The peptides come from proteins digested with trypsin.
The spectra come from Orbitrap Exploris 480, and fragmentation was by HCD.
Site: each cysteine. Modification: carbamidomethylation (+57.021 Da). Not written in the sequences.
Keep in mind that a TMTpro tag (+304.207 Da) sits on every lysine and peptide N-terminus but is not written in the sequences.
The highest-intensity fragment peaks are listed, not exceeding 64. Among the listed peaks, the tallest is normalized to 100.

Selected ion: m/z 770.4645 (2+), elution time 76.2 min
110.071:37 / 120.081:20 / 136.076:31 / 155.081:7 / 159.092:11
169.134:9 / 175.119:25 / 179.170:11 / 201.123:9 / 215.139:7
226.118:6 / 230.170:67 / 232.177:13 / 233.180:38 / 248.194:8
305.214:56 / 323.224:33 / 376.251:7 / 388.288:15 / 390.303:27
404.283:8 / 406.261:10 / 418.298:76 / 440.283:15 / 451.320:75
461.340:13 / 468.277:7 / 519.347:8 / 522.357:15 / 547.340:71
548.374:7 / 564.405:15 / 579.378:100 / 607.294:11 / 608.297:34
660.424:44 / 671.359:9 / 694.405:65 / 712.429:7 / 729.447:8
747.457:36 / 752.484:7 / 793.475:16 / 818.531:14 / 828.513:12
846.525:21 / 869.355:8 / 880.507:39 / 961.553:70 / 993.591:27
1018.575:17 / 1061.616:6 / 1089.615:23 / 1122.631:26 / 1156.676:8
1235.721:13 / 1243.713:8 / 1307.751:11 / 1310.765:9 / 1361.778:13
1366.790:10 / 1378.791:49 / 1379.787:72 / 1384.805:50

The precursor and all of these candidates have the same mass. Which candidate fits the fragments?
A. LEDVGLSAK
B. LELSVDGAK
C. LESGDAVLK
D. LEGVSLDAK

Answer: B
Matched fragment ions of the b and y series: 8 for A, 16 for B, 7 for C and 8 for D.

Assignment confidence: 99%
Annotation:
- y1, 451.320
- y2, 522.357
- y3, 579.378
- y4, 694.405
- y5, 793.475
- y6, 880.507
- y7, 993.591
- y8, 1122.631
- b1, 418.298
- b2, 547.340
- b3, 660.424
- b4, 747.457
- b5, 846.525
- b6, 961.553
- b7, 1018.575
- b8, 1089.615
- b4-H2O, 729.447
- b5-H2O, 828.513
- a1, 390.303
- a2, 519.347
- a5, 818.531
- a8, 1061.616
- internal LS, 201.123
- cleaved tag, 305.214